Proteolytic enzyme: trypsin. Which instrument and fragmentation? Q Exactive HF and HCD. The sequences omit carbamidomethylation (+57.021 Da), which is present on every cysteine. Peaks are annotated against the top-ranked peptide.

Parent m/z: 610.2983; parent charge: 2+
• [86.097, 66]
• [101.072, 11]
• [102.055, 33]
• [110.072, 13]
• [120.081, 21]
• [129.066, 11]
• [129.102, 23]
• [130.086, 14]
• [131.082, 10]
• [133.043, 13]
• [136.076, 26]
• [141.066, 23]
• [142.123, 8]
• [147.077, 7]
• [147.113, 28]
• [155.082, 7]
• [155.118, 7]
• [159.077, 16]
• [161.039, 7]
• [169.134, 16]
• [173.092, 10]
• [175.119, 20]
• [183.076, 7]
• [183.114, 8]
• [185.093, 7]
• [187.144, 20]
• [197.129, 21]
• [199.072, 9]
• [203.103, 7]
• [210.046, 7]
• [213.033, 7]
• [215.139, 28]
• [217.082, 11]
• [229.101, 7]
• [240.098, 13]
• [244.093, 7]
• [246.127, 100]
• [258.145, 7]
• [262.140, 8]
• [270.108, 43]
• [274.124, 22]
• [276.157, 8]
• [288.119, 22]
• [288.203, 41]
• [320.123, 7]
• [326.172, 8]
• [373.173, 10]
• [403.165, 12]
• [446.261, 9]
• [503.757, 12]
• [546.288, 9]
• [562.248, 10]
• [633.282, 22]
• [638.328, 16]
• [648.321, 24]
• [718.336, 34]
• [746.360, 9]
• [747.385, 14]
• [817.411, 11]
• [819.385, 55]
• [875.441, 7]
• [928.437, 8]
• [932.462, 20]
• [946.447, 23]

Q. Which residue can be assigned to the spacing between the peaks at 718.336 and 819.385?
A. The spacing of 101.049 matches threonine (T), whose residue mass is 101.048.

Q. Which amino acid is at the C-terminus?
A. That is arginine (R).

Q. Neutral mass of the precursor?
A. Take the m/z, subtract 1.00728, multiply what remains by 2, and you get 1218.582 Da.

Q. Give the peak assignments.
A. 86.097 imm. L/I, 819.385 y7+, 270.108 b3-H2O+, 288.203 y2+, 718.336 y6+, 102.055 imm. E, 141.066 b2-H2O+, 288.119 b3+, 932.462 y8+, 175.119 y1+, 159.077 b2+, 131.082 a2+, 546.288 y4+

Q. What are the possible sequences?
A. ASEITGDEELR (confident)
Looks chimeric with: LTEQVSDAVEK (2+), giving 147.113 y1+, 215.139 b2+, 276.157 y2+, 446.261 y4+, 648.321 y6+, 747.385 y7+, 875.441 y8+